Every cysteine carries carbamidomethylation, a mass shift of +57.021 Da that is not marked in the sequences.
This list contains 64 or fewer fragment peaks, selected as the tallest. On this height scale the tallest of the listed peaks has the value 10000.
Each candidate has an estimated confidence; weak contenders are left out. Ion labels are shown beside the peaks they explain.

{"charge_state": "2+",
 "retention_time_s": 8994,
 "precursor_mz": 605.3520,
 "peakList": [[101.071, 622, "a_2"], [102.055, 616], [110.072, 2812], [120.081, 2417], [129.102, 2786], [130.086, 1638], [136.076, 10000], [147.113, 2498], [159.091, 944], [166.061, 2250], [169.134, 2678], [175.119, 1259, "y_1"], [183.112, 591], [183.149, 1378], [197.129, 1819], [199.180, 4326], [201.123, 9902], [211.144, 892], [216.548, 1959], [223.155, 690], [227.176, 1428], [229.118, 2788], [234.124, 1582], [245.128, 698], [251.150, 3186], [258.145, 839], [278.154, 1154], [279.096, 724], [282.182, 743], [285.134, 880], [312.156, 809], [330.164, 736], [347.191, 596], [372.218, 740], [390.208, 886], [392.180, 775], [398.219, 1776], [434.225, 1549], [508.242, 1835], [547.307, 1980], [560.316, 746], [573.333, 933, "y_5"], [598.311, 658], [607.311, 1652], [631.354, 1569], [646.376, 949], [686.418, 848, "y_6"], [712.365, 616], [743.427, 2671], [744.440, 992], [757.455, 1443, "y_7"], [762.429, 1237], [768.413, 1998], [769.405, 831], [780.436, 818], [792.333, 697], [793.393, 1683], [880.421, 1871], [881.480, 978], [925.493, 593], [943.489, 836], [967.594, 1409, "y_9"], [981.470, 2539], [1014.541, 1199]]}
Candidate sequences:
  GANPLAIDLLGR (confidence 90%)
Calculated monoisotopic mass: 1208.6877 Da
Precursor mass error: +1.4 ppm
Intensity explained: 6%
Bond coverage: 5 of 11
Observed mass: 1208.689 Da
Order not fixed by the main ion series: G1-N3, P4-L5, D8-G11
Probably co-isolated: DLTSWVTEMK (2+), giving y_1 147.113, b_2 229.118, y_2 278.154, b_3 330.164, y_4 508.242, y_5 607.311, y_6 793.393, y_7 880.421, y_8 981.470

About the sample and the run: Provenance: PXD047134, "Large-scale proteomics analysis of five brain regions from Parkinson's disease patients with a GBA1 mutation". Taxonomy: Homo sapiens. Recorded for this sample: material: brain tissue; clinical group: control. The proteins were cleaved with trypsin. Acquisition: HCD on Q Exactive HF.